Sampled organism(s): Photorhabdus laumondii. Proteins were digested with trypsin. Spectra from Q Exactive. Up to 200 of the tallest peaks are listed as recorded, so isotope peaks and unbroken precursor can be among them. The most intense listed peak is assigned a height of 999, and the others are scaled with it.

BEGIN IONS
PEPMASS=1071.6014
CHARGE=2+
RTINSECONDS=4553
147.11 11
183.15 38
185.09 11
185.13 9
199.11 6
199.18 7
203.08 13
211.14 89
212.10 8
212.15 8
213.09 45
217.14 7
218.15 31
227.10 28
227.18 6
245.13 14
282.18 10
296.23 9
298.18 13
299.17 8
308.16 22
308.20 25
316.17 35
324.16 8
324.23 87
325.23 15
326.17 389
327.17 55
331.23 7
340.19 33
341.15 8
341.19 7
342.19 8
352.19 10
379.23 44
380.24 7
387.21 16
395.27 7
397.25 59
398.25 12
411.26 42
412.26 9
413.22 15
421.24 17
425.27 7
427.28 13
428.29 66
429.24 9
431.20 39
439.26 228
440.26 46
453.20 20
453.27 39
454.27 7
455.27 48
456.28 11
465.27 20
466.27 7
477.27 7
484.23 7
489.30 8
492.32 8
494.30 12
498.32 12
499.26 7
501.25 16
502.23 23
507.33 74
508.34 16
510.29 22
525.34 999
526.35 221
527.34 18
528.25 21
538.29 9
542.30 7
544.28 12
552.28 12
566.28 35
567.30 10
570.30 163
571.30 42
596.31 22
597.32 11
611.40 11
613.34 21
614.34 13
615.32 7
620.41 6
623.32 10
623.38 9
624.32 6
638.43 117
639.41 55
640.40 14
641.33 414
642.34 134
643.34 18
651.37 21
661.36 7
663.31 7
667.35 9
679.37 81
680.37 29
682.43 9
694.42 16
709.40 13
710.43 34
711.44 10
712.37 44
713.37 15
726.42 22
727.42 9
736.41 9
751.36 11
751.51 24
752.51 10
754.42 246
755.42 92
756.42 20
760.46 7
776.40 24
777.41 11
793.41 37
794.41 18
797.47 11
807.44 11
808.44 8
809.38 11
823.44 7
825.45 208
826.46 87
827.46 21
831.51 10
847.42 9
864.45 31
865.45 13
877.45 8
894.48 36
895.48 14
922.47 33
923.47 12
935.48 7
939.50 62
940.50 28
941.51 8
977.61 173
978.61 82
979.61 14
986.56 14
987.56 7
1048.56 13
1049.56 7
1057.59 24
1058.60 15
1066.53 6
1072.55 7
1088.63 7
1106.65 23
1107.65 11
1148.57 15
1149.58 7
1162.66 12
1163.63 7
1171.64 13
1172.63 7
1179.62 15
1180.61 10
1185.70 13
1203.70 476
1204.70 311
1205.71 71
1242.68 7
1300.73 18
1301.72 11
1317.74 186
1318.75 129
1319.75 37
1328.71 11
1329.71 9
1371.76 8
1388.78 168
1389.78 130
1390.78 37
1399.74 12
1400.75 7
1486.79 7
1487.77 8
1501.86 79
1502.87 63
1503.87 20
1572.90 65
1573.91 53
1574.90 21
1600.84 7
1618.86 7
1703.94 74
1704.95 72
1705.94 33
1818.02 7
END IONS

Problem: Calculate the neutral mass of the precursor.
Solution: The m/z less the proton mass (1.00728), all multiplied by 2, is 2141.188 Da.

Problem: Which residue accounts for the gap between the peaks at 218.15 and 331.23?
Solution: The separation is 113.08, consistent with leucine or isoleucine (L/I) at residue mass 113.08.

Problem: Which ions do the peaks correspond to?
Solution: y1+ +K (147.11), y2+ +A (218.15), y3+ +L (331.23), y4+ +P (428.29), y5+ +P (525.34), y6+ +L (638.43), y7+ +I (751.51), y9+ +PE (977.61), y10+ +E (1106.65), y11+ +P (1203.70), y12+ +N (1317.74), y13+ +A (1388.78), y14+ +L (1501.86), y15+ +A (1572.90), y16+ +M (1703.94), b2+ +DP (213.09), b3+ +L (326.17), b4+ +I (439.26), b5+ +M (570.30), b6+ +A (641.33), b7+ +L (754.42), b8+ +A (825.45), b9+ +N (939.50), y4-NH3+ (411.26), y10-H2O+ (1088.63), y11-H2O+ (1185.70), y12-NH3+ (1300.73), y13-NH3+ (1371.76), b3-H2O+ (308.16), b4-H2O+ (421.24), b5-H2O+ (552.28), b7-H2O+ (736.41), b8-H2O+ (807.44), b9-NH3+ (922.47), b11-NH3+ (1148.57), b15-NH3+ (1600.84), a2+ (185.09), a3+ (298.18), a5+ (542.30), a6+ (613.34), a7+ (726.42), a8+ (797.47), internal PL-CO (183.15), internal AL (185.13), internal PE-CO (199.11), internal LI-CO (199.18), internal MA (203.08), internal PL (211.14), internal NP (212.10), internal IM-CO (217.14), internal PE (227.10), internal LI (227.18), internal IM (245.13), internal PLA (282.18), internal LAN (299.17), internal LPP (308.20), internal IMA (316.17), internal PEP (324.16), internal PLI (324.23), internal PEI (340.19), internal NPE (341.15), internal PPLA (379.23), internal MALA (387.21), internal PEPE (453.20), internal PEIL (453.27), internal PLIM (455.27), internal PEPEI (566.28), internal PEPEIL (679.37), internal PL iso1 (212.15), internal PLI iso1 (325.23), b3+ iso1 (327.17), internal PEI iso1 (341.19), internal PPLA iso1 (380.24), y4-NH3+ iso1 (412.26), b4+ iso1 (440.26), internal PEIL iso1 (454.27), internal PLIM iso1 (456.28), y5+ iso1 (526.35), b5+ iso1 (571.30), a6+ iso1 (614.34), b6+ iso1 (642.34), b6+ iso2 (643.34), internal PEPEIL iso1 (680.37), a7+ iso1 (727.42), y7+ iso1 (752.51), b7+ iso1 (755.42), b7+ iso2 (756.42), b8-H2O+ iso1 (808.44), b8+ iso1 (826.46), b8+ iso2 (827.46), b9-NH3+ iso1 (923.47), b9+ iso1 (940.50), b9+ iso2 (941.51), y9+ iso1 (978.61), y9+ iso2 (979.61), y10+ iso1 (1107.65), b11-NH3+ iso1 (1149.58), y11+ iso1 (1204.70), y11+ iso2 (1205.71), y12-NH3+ iso1 (1301.72), y12+ iso1 (1318.75), y12+ iso2 (1319.75), y13+ iso1 (1389.78), y13+ iso2 (1390.78), y14+ iso1 (1502.87), y14+ iso2 (1503.87), y15+ iso1 (1573.91), y15+ iso2 (1574.90), y16+ iso1 (1704.95), y16+ iso2 (1705.94)

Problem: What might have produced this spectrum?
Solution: {"DPLIMALANPEPEILPPLAK": "high, 99%"}

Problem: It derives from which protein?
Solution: NADP-dependent malic enzyme (GPY51_00960, A0A6L9JEY3), residues 280 to 299.

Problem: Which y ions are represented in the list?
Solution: y1, y2, y3, y4, y5, y6, y7, y9, y10, y11, y12, y13, y14, y15 and y16.

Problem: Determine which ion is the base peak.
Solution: m/z 525.34 corresponds to y5+, i.e. the last 5 residues (PPLAK), charge 1+.